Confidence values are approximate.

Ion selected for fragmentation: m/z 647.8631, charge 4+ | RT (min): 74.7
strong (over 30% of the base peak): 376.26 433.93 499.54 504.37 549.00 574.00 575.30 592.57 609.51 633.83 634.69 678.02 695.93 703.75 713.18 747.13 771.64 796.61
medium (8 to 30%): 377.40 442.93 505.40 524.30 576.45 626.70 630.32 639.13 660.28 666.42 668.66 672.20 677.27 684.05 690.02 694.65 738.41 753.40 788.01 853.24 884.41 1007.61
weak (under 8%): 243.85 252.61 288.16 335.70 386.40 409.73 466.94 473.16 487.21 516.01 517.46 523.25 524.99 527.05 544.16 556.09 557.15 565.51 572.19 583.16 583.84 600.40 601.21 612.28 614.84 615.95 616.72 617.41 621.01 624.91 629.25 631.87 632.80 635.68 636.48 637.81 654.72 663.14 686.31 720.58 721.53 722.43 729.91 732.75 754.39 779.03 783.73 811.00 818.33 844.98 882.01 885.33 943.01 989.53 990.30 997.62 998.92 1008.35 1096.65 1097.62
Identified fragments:
- b8++, 549.00
- b7++, 499.54
- b12-H2O++, 713.18
- y8++, 574.00
- y9++, 609.51
- y2+, 504.37
- y12++, 747.13
- y1+, 376.26
- b13++ or b5+, 771.64
- y11++, 703.75
- y3+, 575.30
- b9++, 592.57
- y13++, 796.61
- b6++, 442.93
- y14++, 853.24
- y7++, 524.30
- b17++, 1007.61
- y2+ iso1, 505.40
- b5-H2O+, 753.40
- b6+, 884.41
- y3+ iso1, 576.45
- b7+, 997.62
- b8+, 1096.65
- b6+ iso1, 885.33
- y5+, 818.33
Proposed sequence: [TMT6plex]-AAQK[Acetyl]TLLVSTSAVDNNEAQK[TMT6plex], 99%
Modified residues: a TMT 6/10/11-plex tag on the N-terminus, acetylation on K4 and a TMT 6/10/11-plex tag on K20
Error: +0.4 ppm
Matched intensity: 56%
Backbone bonds with an ion: 11 of 19
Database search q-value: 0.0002
From protein: RNA-binding protein 26 (RBM26, Q5T8P6)
Location: 706-725
Organism: Homo sapiens
Stretches of unproven order: A1-L6, T10-S11, D14-N15, N16-E17

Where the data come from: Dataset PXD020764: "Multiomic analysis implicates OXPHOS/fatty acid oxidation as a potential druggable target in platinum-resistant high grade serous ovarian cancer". The sample was taken from Homo sapiens. Sample conditions: material: cells; health: high grade serous ovarian cancer; extract: acetyl-lysine peptide enrichment (acetylome); multiplexed conditions: cell line pairs (platinum-sensitive and resistant), carboplatin 8 h, 24 h or vehicle, plus bridge channel. The proteins had been digested by trypsin. The instrument was Orbitrap Fusion, and the fragmentation method was CID. MS2 resolution: low (0.5 m/z tolerance).